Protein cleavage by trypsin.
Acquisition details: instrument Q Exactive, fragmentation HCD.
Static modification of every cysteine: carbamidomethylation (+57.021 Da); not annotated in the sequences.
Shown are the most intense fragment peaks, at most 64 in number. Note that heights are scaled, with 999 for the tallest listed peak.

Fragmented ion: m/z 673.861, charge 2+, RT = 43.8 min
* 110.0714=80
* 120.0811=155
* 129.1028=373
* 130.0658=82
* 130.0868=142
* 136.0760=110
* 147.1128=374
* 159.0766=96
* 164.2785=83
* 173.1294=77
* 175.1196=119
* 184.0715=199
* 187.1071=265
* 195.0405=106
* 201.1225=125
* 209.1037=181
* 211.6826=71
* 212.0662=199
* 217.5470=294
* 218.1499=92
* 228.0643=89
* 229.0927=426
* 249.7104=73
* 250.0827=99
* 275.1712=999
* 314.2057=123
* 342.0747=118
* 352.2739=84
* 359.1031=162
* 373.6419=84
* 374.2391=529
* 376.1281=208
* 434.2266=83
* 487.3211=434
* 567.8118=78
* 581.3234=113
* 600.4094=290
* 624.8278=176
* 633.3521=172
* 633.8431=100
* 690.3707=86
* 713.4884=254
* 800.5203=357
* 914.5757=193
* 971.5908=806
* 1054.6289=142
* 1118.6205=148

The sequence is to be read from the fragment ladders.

Precursor at m/z 673.861 and 2+, hence neutral mass 1345.707 Da.

y series (read from the C-terminus; start 19.018, water plus a proton):
y1 147.1128: +128.0950 = K
y2 218.1499: +71.0371 = A
y3 275.1712: +57.0213 = G
y4 374.2391: +99.0679 = V
y5 487.3211: +113.0820 = L/I
y6 600.4094: +113.0883 = L/I
y7 713.4884: +113.0790 = L/I
y8 800.5203: +87.0319 = S
y9 914.5757: +114.0554 = N
y10 971.5908: +57.0151 = G
y11 1118.6205: +147.0297 = M(+15.99)
Remainder from the last y ion to MH+: 228.09 = possibly D + L/I, or E + V, or M + P, or N + N (order not shown)

b series, N-terminal residue first, counted from a proton (1.007):
b2 229.0927: +228.0854 = possibly M + P, or N + N (order not shown)
b3 376.1281: +147.0354 = M(+15.99)

So far the sequence reads <gap 228.0854>M(+15.99)GNSLLLVGAK, with masses in place of the unread parts. L stands for leucine or isoleucine, which have the same mass.

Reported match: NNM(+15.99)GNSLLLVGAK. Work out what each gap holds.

Gap 228.0854 -> NN (228.086)
The peptide's calculated mass is 1345.702 Da.

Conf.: 99%
Matched peaks: 147.1128 is y1, 218.1499 is y2, 275.1712 is y3, 374.2391 is y4, 487.3211 is y5, 600.4094 is y6, 713.4884 is y7, 800.5203 is y8, 914.5757 is y9, 971.5908 is y10, 1118.6205 is y11, 229.0927 is b2, 376.1281 is b3, 129.1028 is y1-H2O, 130.0868 is y1-NH3, 201.1225 is y2-NH3, 1054.6289 is y11-CH4SO, 212.0662 is b2-NH3, 359.1031 is b3-NH3, 314.2057 is internal-SLL